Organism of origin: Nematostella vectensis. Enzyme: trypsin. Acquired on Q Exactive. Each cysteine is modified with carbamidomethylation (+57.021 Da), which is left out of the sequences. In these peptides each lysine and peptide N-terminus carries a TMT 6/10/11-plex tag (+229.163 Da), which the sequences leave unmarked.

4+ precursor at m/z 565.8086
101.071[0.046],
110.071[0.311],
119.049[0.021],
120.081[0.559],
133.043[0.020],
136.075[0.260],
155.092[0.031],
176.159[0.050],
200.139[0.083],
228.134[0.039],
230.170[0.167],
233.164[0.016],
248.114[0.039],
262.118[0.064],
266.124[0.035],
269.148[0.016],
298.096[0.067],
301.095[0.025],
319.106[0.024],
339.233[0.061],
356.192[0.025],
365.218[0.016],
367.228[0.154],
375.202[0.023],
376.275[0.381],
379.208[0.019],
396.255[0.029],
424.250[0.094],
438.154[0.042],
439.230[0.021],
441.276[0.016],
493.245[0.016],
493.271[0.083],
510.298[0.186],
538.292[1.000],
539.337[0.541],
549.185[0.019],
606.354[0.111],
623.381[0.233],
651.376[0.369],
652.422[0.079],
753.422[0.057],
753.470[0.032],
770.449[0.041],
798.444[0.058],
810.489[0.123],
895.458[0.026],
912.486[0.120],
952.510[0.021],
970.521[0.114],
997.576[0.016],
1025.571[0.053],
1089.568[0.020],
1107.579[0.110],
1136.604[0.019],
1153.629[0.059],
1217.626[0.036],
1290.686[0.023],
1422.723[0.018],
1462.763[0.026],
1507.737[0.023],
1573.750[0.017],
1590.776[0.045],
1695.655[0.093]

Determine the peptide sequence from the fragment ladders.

A neutral mass of 2259.205 Da follows from the precursor at m/z 565.8086 with charge 4+.

y series from the C-terminal end, starting value H2O + H+ (19.018):
y1 376.275: +357.257 = K(+229.16)
y2 539.337: +163.062 = Y
y3 652.422: +113.085 = L/I
y4 753.470: +101.048 = T
y5 810.489: +57.019 = G
y6 970.521: +160.032 = C(+57.02)
y7 1107.579: +137.058 = H
y(n) 1462.763: +355.184 = a stretch that the mass alone does not identify
MH+ minus the last y ion: 797.45 = a stretch that the mass alone does not identify

b ladder as read from the N-terminus, with a proton (1.007) as the base:
b1 367.228: +366.221 = H with the terminal +229.16
b2 424.250: +57.022 = G
b3 538.292: +114.042 = N
b4 651.376: +113.084 = L/I
b5 798.444: +147.068 = F
b6 912.486: +114.042 = N
b7 1025.571: +113.085 = L/I
b8 1153.629: +128.058 = Q
b9 1290.686: +137.057 = H
b11 1507.737: +217.051 = a gap (could be C(+57.02) + G, in either order)

The matching sequence is HGNLFNIQHCGTIYK, which has a calculated mass of 2259.199 Da. The masses do not tell L from I, so that choice is not read from the ladders.

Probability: 0.99
Marked peaks: 376.275 y1, 539.337 y2, 652.422 y3, 753.470 y4, 810.489 y5, 970.521 y6, 1107.579 y7, 1462.763 y10, 367.228 b1, 424.250 b2, 538.292 b3, 651.376 b4, 798.444 b5, 912.486 b6, 1025.571 b7, 1153.629 b8, 1290.686 b9, 1507.737 b11, 952.510 y6-H2O, 1089.568 y7-H2O, 1217.626 y8-H2O, 895.458 b6-NH3, 1136.604 b8-NH3, 1590.776 b12-H2O, 339.233 a1, 396.255 a2, 510.298 a3, 623.381 a4, 770.449 a5, 997.576 a7, 200.139 internal NL-CO, 228.134 internal NL, 262.118 internal FN, 266.124 internal QH, 298.096 internal HC, 301.095 internal CGT-H2O, 319.106 internal CGT, 356.192 internal NIQ, 375.202 internal NLF, 379.208 internal IQH, 101.071 imm Q, 110.071 imm H, 120.081 imm F, 133.043 imm C(cam), 136.075 imm Y, 230.170 tag ion